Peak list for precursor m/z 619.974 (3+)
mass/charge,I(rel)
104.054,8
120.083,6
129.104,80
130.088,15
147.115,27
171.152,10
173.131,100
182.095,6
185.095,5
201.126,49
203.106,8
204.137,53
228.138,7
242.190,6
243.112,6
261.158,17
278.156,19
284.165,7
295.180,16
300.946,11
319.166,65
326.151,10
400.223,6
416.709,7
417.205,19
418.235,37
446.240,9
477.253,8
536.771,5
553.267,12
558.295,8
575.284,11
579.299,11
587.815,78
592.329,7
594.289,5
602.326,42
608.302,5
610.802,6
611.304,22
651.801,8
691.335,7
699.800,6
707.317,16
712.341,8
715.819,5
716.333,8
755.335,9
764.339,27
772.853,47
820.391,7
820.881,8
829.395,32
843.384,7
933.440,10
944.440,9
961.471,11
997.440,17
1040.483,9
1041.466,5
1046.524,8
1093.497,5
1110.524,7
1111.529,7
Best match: SLINQDDKTMHENANK (prob. 0.99)
Mods: none
Theoretical neutral mass: 1856.8687 Da
Intensity explained: 47%
Cleavages seen: 13 of 15
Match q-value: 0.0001
Order not shown by the fragments: S1-L2, N13-A14
Peak identities: 147.12 is y1, 261.16 is y2, 446.24 is y4, 575.28 is y5, 712.34 is y6, 843.38 is y7, 944.44 is y8, 536.77 is y9^2, 594.29 is y10^2, 651.80 is y11^2, 715.82 is y12^2, 772.85 is y13^2, 829.40 is y14^2, 553.27 is y14^3, 201.13 is b2, 129.10 is y1-H2O, 130.09 is y1-NH3, 707.32 is y12-NH3^2, 764.34 is y13-NH3^2, 820.39 is y14-H2O^2, 820.88 is y14-NH3^2, 755.34 is b13-NH3^2, 173.13 is a2, 104.05 is M immonium
Probable co-eluting peptide: KLNQM(ox)MAQMK (2+, m/z 619.82): 242.19 is b2, 278.16 is y2, 477.25 is y4, 961.47 is b8, 997.44 is y8, 1110.52 is y9

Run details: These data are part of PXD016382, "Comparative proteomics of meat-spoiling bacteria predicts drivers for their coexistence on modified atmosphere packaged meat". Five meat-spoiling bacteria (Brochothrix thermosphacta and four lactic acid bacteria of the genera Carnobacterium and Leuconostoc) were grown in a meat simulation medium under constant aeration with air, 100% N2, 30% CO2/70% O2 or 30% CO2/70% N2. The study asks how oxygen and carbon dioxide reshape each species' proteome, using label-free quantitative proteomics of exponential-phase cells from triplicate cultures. Sample details: material: bacterial cells; medium: meat simulation medium; time: exponential growth phase. The proteins underwent trypsin digestion. Spectra were recorded on Q Exactive HF-X using HCD fragmentation.